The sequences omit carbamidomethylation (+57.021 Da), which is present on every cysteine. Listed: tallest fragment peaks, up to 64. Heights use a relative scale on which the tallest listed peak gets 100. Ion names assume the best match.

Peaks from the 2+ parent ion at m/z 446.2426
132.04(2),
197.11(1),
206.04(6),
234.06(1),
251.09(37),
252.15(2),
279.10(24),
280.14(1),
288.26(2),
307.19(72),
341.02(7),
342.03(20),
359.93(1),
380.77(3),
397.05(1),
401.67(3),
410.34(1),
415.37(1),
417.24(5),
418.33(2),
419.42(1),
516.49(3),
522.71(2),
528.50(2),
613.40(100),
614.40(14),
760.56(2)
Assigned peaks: [(288.26, "y2"), (417.24, "y3"), (516.49, "y4"), (613.40, "y5"), (307.19, "y5^2"), (760.56, "y6"), (380.77, "y6^2"), (279.10, "b2"), (251.09, "a2"), (614.40, "y5 13C")]
Likeliest peptide: MFPVELR [confident, 99%]
Mods: none
Elemental formula: C41H66N10O10S
Calculated mass: 890.4684 Da
Error: +2.5 ppm
Protein: P60-like lipoprotein (mhp364, Q600U0)
Position in protein: 343-349
Residues whose order the peaks leave open: L6-R7

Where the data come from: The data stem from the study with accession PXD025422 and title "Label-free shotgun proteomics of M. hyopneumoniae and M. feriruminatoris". The study's record names Mesomycoplasma hyopneumoniae 232 and Mycoplasma feriruminatoris. Whole-proteome label-free shotgun comparison of a slow-growing mycoplasma (M. hyopneumoniae) and a fast-growing one (M. feriruminatoris) to study proteome features linked to growth rate. Cells of each species were grown in their own medium, lysed with urea or SDS buffer, with two biological replicates per condition and species. Protease: trypsin. Precursors were fragmented using CID; instrument: LTQ Orbitrap Velos. Low-resolution MS/MS; allow 0.5 m/z on fragment masses.